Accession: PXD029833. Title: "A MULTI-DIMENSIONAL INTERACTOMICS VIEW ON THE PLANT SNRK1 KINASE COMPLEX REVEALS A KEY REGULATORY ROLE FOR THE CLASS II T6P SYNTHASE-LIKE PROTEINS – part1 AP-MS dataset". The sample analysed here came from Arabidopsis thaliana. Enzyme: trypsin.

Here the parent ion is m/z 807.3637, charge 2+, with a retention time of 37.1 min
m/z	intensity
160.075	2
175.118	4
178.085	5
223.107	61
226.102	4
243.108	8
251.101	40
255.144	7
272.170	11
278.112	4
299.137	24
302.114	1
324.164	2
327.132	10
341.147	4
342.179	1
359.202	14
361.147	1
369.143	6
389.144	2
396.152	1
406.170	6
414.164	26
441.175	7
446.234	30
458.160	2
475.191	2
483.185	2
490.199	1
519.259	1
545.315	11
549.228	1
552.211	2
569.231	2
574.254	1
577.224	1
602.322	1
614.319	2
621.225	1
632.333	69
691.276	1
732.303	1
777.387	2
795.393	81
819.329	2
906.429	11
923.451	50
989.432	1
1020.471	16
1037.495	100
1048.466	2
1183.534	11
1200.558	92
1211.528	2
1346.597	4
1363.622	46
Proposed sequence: SYYYNQYSVSSPR
Match probability: 0.99
Mods: none | Intensity explained: 92% | Cleavages seen: 10 of 12 | Neutral mass: 1612.713 Da | Specificity: one end was not made by the enzyme | Order not fixed by the main ion series: S1-Y2, S8-V9
Assigned peaks:
ion	m/z
y9	1037.495
y10	1200.558
y7	795.393
y6	632.333
a2	223.107
y8	923.451
y11	1363.622
b2	251.101
y4	446.234
b3	414.164
int. YY-CO	299.137
y9-NH3	1020.471
y3	359.202
y8-NH3	906.429
y2	272.170
y10-NH3	1183.534
int. YY	327.132
int. NQ	243.108
y2-NH3	255.144
int. YYN	441.175
int. YNQ	406.170
int. YN	278.112
y1	175.118
y11-NH3	1346.597
int. YYNQ	569.231
y7-H2O	777.387
b6	819.329
y6-H2O	614.319
b3-H2O	396.152
a4	549.228
b4	577.224
y3-NH3	342.179